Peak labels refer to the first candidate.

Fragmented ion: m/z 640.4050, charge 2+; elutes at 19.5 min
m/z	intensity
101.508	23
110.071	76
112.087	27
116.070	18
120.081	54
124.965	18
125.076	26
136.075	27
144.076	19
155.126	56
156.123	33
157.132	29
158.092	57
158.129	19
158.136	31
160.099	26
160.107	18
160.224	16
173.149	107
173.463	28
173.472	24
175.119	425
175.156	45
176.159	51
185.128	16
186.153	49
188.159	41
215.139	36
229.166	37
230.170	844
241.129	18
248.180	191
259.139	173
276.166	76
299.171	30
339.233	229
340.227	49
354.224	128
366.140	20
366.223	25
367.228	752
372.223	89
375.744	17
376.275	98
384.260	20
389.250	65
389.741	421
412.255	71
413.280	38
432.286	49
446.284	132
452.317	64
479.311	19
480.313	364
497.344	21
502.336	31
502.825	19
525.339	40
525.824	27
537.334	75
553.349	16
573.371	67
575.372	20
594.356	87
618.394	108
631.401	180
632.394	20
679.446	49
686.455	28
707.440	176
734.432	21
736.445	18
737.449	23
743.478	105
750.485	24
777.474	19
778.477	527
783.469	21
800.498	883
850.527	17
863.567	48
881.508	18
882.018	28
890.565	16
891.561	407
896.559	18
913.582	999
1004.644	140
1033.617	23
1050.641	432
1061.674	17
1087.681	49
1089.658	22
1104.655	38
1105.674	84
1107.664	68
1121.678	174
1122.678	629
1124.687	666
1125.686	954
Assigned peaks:
175.119 → y1 +R
276.166 → y2 +T
389.250 → y3 +I
502.336 → y4 +I
573.371 → y5 +A
686.455 → y6 +L
743.478 → y7 +G
800.498 → y8 +G
913.582 → y9 +L
367.228 → b1 +[TMT6plex]-H
480.313 → b2 +L
537.334 → b3 +G
594.356 → b4 +G
707.440 → b5 +L
354.224 → b5^2+
778.477 → b6 +A
389.741 → b6^2+
891.561 → b7 +I
446.284 → b7^2+
1004.644 → b8 +I
502.825 → b8^2+
553.349 → b9^2+ +T
158.092 → y1-NH3
259.139 → y2-NH3
372.223 → y3-NH3
783.469 → y8-NH3
896.559 → y9-NH3
1087.681 → b9-H2O
339.233 → a1
452.317 → a2
679.446 → a5
750.485 → a6
863.567 → a7
631.401 → precursor-H2O^2+
157.132 → internal LA-CO
185.128 → internal LA
215.139 → internal IT
299.171 → internal GGLA
110.071 → imm. H
112.087 → imm. R-NH3
230.170 → cleaved tag
Candidate sequences:
#1 [TMT6plex]-HLGGLAIITR, probability 99%
Molecular formula: C55[13C]4H103N16[15N]O14; Theoretical neutral mass: 1278.7975 Da; Intensity explained: 62%; Backbone bonds with an ion: 9 of 9; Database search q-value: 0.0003; Order not shown by the fragments: none

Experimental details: Taxon: Thermochaetoides thermophila. Cleavage enzyme: trypsin. For these measurements the instrument was Q Exactive Plus and fragmentation was done by HCD.